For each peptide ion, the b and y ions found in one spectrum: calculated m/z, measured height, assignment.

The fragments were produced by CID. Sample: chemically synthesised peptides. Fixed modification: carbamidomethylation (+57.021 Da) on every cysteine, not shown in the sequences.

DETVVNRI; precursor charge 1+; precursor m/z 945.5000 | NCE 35
[445.1929,20] = b4
[501.3144,10] = y4
[544.2613,20] = b5
[600.3828,20] = y5
[701.4304,500] = y6
[814.4053,140] = b7
[830.4730,999] = y7

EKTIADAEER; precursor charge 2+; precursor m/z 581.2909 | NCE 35
[175.1190,70] = y1
[258.1448,160] = b2
[272.1605,30] = b5++
[304.1616,260] = y2
[310.1377,20] = y5++
[329.6740,30] = b6++
[345.6563,20] = y6++
[359.1925,150] = b3
[365.1925,20] = b7++
[433.2041,120] = y3
[452.7222,40] = y8++
[472.2766,140] = b4
[494.2351,30] = b9++
[504.2412,490] = y4
[516.7697,190] = y9++
[543.3137,100] = b5
[619.2682,440] = y5
[658.3406,130] = b6
[690.3053,689] = y6
[729.3777,40] = b7
[803.3893,370] = y7
[858.4203,140] = b8
[904.4371,999] = y8
[987.4630,60] = b9
[1032.5320,40] = y9

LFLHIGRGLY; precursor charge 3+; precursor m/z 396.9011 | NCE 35
[182.0812,50] = y1
[256.1550,10] = b4++
[261.1598,120] = b2
[312.6970,10] = b5++
[339.7003,70] = y6++
[374.2438,30] = b3
[408.2298,110] = y7++
[447.7690,40] = b8++
[464.7718,939] = y8++
[504.3111,60] = b9++
[511.3027,40] = b4
[538.3060,999] = y9++
[565.3093,60] = y5
[678.3933,60] = y6

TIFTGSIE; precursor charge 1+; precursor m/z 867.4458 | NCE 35
[348.1765,23] = y3
[362.2074,46] = b3
[405.1980,70] = y4
[463.2551,93] = b4
[506.2457,488] = y5
[520.2766,186] = b5
[607.3086,395] = b6
[653.3141,999] = y6
[720.3926,720] = b7